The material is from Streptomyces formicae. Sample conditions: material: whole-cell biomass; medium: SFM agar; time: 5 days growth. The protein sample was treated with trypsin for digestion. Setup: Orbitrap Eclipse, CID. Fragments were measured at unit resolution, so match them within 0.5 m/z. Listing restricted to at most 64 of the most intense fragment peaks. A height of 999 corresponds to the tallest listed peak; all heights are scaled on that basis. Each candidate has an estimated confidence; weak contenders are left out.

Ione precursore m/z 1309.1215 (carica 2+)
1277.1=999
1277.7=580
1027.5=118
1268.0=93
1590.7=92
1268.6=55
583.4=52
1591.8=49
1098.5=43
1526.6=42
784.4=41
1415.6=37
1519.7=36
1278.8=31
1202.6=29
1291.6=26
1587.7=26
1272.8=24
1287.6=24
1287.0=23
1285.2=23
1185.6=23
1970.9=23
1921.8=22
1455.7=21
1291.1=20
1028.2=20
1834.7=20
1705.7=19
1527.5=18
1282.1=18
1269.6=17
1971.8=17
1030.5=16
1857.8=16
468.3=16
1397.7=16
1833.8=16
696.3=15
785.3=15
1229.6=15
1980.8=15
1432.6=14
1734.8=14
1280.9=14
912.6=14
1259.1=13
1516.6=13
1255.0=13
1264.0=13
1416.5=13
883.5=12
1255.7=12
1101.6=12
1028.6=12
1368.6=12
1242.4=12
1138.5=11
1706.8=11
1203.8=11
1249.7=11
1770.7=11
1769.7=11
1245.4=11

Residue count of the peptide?
It has 20 residues.

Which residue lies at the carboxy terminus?
The residue is arginine (R).

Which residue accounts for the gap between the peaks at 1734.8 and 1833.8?
Subtraction gives 99.0, which matches the residue mass of valine (V) (99.1).

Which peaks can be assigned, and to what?
583.4: b2, 784.4: y6, 785.3: y6 M+1, 883.5: y7, 1027.5: b6, 1030.5: y8, 1098.5: b7, 1101.6: y9, 1202.6: y10, 1268.6: b9-H2O, 1269.6: b9-H2O M+1, 1519.7: y13, 1587.7: b12, 1590.7: y14, 1591.8: y14 M+1, 1734.8: b13, 1833.8: b14, 1921.8: y17

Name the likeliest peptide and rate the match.
(tmtpro)-YDLSEDASTETAM(ox)VFGELYR (confidence 99%)

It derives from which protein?
Tellurium resistance protein TerD (KY5_0445, A0A291Q1Q6), residues 143 to 162 (shared; other genes: 2).